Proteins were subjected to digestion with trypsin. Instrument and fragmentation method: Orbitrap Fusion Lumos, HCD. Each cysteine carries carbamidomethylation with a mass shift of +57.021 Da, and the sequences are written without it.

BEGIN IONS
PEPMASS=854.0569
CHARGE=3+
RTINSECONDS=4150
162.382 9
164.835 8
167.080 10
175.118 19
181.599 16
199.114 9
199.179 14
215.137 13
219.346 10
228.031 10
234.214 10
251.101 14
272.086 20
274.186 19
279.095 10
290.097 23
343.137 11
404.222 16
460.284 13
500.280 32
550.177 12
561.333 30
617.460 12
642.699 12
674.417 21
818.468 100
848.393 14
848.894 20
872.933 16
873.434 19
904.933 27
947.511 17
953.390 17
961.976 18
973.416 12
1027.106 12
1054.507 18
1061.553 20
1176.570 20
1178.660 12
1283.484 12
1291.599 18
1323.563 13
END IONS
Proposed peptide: SSDYDAIIKEM(ox)DDNEGSLTLATR
How sure: very high
Not ruled out: none in contention
Modifications: oxidation on M11
Chemical formula: C105H170N28O44S
Calculated monoisotopic mass: 2559.1646 Da
Error: -6.2 ppm
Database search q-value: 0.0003
Measured neutral mass: 2559.149 Da
Residues the ladder does not order: S1-D3, D5-I7, K9-M11, G16-S17, L20-T22
Labelled peaks:
| m/z | ion |
|---|---|
| 175.12 | y(1) |
| 460.28 | y(4) |
| 561.33 | y(5) |
| 674.42 | y(6) |
| 818.47 | y(8) |
| 947.51 | y(9) |
| 1061.55 | y(10) |
| 1176.57 | y(11) |
| 1291.60 | y(12) |
| 848.39 | y(15)^2 |
| 904.93 | y(16)^2 |
| 1054.51 | y(19)^2 |
| 290.10 | b(3) |
| 872.93 | y(16)-CH4SO^2 |
| 272.09 | b(3)-H2O |
| 550.18 | b(5)-H2O |
| 215.14 | internal-LT |
| 251.10 | internal-DY-CO |
| 279.10 | internal-DY |
| 848.89 | y(15)^2 13C |
| 873.43 | y(16)-CH4SO^2 13C |